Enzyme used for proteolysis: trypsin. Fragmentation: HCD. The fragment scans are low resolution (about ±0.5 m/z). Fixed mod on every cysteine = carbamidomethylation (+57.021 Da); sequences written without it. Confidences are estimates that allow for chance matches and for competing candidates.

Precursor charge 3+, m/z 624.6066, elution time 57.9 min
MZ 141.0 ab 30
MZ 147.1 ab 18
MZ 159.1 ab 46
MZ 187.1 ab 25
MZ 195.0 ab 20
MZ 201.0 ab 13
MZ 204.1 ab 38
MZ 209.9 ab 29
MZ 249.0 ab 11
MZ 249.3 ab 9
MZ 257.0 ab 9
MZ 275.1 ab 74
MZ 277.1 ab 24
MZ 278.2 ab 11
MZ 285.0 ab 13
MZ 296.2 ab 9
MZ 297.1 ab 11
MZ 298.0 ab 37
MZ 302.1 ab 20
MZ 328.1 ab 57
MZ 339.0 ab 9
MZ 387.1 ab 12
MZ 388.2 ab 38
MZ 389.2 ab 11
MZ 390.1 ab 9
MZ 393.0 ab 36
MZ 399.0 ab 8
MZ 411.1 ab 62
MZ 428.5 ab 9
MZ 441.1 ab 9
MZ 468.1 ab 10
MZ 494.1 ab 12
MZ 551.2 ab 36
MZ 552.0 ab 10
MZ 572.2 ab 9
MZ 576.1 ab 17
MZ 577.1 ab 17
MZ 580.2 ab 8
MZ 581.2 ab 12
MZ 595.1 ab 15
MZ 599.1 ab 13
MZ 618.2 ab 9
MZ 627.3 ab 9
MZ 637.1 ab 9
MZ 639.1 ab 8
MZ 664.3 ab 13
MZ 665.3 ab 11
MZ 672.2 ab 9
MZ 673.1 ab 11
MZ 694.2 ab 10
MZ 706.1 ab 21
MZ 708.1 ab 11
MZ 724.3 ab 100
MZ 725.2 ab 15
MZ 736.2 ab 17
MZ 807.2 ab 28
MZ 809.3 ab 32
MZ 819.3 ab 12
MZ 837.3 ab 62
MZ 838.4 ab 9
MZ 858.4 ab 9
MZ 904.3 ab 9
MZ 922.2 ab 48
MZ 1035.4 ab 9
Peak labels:
724.3  b6
837.3  b7
411.1  b3
328.1  y3
922.2  y8
298.0  b2
393.0  b3-H2O
809.3  a7
807.2  y7
736.2  y6
576.1  y5
725.2  b6+i
595.1  b5
819.3  b7-H2O
1035.4  y9
904.3  y8-H2O
838.4  b7+i
639.1  y11²⁺
Best candidate: HCLPSELLDACTFHGN[Deamidated] [confident]
Chemical formula: C79H118N22O27S2
Monoisotopic mass: 1870.7978 Da
Mass error: +0.1 ppm
Explained intensity: 43%
Bonds covered: 10 of 15